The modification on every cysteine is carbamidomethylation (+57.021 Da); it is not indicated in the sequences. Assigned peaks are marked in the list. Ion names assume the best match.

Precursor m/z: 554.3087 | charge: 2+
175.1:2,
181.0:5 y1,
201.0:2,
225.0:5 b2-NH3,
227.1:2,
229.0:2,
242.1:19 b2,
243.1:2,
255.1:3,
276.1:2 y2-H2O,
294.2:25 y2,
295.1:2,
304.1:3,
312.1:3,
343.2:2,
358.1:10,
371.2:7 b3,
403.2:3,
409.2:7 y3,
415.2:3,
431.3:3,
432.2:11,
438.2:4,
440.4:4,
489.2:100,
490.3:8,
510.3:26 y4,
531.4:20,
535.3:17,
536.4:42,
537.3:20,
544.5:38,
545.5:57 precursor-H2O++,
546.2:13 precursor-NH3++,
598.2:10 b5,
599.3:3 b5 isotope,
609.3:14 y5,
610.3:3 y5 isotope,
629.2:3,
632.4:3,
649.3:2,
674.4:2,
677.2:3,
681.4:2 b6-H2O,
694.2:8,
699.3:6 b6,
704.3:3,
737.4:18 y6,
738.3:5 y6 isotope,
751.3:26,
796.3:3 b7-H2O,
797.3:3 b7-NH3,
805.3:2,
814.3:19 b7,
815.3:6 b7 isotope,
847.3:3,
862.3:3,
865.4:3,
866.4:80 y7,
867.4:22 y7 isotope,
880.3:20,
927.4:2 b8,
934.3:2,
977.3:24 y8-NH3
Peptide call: LQEQVTDLR(+6) - 99%
Modifications: a heavy SILAC label on R9; Chemical formula: C40[13C]6H80N14O17; Error: +0.1 ppm; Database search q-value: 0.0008; Protein match: Nucleoprotein TPR (TPR, P12270); Residues: 700-708; Measured neutral mass: 1106.603 Da; Stretches of unproven order: L1-Q2

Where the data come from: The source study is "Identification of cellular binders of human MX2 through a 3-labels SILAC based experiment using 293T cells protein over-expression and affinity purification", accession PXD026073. Organism: Homo sapiens. Experimental condition: strain: 293T; material: cell lysate; extract: streptavidin affinity purification. The peptides come from proteins digested with trypsin. The spectra were recorded on LTQ Orbitrap Velos. The fragment scans are low resolution (about ±0.5 m/z).